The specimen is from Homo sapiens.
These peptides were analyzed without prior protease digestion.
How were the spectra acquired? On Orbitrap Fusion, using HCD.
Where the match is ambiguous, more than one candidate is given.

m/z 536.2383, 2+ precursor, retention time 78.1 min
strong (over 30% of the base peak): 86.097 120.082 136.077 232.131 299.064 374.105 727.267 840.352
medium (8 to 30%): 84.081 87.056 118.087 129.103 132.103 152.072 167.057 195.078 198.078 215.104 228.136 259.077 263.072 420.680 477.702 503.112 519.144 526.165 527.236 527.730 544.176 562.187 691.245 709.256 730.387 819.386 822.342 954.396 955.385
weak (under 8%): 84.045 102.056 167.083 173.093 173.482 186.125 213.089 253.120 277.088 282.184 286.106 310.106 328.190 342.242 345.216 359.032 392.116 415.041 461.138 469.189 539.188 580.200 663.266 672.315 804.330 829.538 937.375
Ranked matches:
1) EM(ox)DSTFLNV [99%]
Molecular formula: C45H70N10O18S; Precursor mass error: +2.8 ppm; Explained intensity: 58%; Bond coverage: 6 of 8; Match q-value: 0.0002; Protein: ATP synthase mitochondrial F1 complex assembly factor 1 (ATPAF1, Q5TC12); Taxon: Homo sapiens; Observed mass: 1070.462 Da; Order not fixed by the main ion series: E1-M2, S4-T5
Labelled peaks: 86.097 imm(L/I) | 232.131 y2 | 120.082 imm(F) | 727.267 b6 | 840.352 b7 | 374.105 b3-H2O | 87.056 imm(N) | 259.077 b2-H2O | 709.256 b6-H2O | 118.087 y1 | 215.104 y2-NH3 | 954.396 b8 | 228.136 internal LN | 822.342 b7-H2O | 527.730 p-NH3++ | 562.187 b5-H2O | 527.236 p-H2O++ | 263.072 internal M(ox)D | 345.216 y3 | 580.200 b5 | 84.045 imm(E-H2O) | 277.088 b2 | 937.375 b8-NH3 | 461.138 b4-H2O | 663.266 b6-CH4SO | 328.190 y3-NH3 | 102.056 a1 | 392.116 b3 | 213.089 b2-CH4SO